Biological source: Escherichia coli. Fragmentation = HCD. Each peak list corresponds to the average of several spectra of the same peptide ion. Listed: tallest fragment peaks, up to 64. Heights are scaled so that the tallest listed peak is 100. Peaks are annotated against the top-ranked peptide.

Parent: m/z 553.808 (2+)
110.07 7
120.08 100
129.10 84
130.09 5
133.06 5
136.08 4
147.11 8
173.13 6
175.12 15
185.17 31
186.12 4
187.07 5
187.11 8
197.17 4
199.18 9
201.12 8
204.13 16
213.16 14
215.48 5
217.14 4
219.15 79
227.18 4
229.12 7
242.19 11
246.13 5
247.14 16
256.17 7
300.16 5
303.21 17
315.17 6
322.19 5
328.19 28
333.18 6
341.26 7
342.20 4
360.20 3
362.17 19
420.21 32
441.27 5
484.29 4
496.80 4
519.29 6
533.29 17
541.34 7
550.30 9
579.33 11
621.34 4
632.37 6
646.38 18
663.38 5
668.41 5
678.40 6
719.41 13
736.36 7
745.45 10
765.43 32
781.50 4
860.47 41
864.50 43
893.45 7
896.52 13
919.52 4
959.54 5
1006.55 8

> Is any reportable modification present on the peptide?
No.

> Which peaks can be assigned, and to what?
mz,ion
147.11,y1+ +K
204.13,y2+ +G
333.18,y3+ +E
420.21,y4+ +S
533.29,y5+ +I
646.38,y6+ +L
745.45,y7+ +V
860.47,y8+ +D
959.54,y9+ +V
247.14,b2+ +FV
362.17,b3+ +D
129.10,y1-H2O+
130.09,y1-NH3+
186.12,y2-H2O+
187.11,y2-NH3+
315.17,y3-H2O+
219.15,a2+
173.13,int. IS-CO
185.17,int. VL-CO
187.07,int. EG
199.18,int. LI-CO
201.12,int. IS
213.16,int. VL
227.18,int. LI
328.19,int. DVL
441.27,int. DVLI
120.08,Imm-F

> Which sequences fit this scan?
FVDVLISEGK (very high)